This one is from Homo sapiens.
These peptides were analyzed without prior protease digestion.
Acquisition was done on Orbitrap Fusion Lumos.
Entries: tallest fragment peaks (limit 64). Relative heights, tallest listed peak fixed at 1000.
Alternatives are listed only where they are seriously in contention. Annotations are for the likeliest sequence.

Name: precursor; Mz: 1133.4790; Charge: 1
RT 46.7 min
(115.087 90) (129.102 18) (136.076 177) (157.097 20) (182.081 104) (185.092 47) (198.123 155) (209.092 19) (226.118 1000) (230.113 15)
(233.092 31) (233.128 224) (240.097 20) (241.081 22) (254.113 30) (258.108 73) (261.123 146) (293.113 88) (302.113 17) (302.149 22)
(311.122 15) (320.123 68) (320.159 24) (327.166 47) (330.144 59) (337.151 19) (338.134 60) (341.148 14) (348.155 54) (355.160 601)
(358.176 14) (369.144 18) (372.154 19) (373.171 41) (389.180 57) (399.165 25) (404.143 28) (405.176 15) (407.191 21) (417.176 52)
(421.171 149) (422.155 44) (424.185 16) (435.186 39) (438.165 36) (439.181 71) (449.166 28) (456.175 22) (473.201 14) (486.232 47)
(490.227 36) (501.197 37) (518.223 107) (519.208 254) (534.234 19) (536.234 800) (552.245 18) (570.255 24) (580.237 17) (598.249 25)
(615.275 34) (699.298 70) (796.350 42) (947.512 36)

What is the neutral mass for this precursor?
With 1.00728 as the proton mass, (m/z − 1.00728) × 1 = 1132.472 Da.

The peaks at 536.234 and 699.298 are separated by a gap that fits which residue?
The gap comes to 163.064. The residue that fits is tyrosine (Y), residue mass 163.063.

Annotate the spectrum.
182.081  y1+ +Y
311.122  y2+ +E
439.181  y3+ +Q
536.234  y4+ +P
699.298  y5+ +Y
796.350  y6+ +P
338.134  b3+ +YSS
435.186  b4+ +P
598.249  b5+ +Y
293.113  y2-H2O+
421.171  y3-H2O+
518.223  y4-H2O+
519.208  y4-NH3+
417.176  b4-H2O+
580.237  b5-H2O+
407.191  a4+
570.255  a5+
330.144  int SPY-H2O
337.151  int PQE-H2O
348.155  int SPY
355.160  int PQE
358.176  int PYP
389.180  int YPQ
486.232  int PYPQ
615.275  int PYPQE
136.076  Y immonium

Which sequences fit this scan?
#1 YSSPYPQEY (confident, 99%)

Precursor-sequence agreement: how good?
The calculated m/z is 1133.4786, so the error is +0.4 ppm.

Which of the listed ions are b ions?
b3, b4 and b5.

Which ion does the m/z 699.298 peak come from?
mz=699.298; ion=y5+; description=the last 5 residues (YPQEY), charge 1+